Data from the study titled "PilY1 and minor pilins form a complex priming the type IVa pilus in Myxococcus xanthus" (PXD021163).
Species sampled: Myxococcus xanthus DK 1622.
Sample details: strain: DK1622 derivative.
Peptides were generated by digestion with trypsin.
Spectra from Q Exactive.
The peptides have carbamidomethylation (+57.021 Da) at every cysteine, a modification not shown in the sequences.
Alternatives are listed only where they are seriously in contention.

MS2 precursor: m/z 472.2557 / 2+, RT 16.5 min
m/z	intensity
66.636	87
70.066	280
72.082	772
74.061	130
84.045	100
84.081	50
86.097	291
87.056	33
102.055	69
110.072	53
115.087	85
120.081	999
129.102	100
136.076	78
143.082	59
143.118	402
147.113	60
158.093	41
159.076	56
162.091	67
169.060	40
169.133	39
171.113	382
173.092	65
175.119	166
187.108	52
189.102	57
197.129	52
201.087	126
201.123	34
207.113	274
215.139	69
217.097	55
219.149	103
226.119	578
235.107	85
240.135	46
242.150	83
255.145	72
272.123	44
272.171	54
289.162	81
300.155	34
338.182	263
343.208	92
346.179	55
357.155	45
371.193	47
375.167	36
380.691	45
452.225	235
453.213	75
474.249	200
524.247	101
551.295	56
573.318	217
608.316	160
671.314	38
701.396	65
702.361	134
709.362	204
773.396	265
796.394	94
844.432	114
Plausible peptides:
  VAAEVMAPR	very strong
PTMs: none
Precursor mass error: +1.2 ppm
Explained intensity: 40%
Backbone bonds with an ion: 8 of 8
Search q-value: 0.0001
Species: Myxococcus xanthus
Observed mass: 942.497 Da
Ion assignments:
70.066: Imm-P
72.082: Imm-V
84.045: Imm-E-H2O
102.055: Imm-E
143.118: a2
158.093: y1-NH3
171.113: b2
175.119: y1
242.150: b3
255.145: y2-NH3
272.123: int(AAE)
272.171: y2
300.155: int(AEV)
343.208: y3
371.193: b4
474.249: y4
573.318: y5
702.361: y6
773.396: y7
844.432: y8
Probably co-isolated: FSTGVYGGR (2+, m/z 472.23): b2 235.107, y3 289.162, y4 452.225, y5 551.295, y6 608.316, y7 709.362, y8 796.394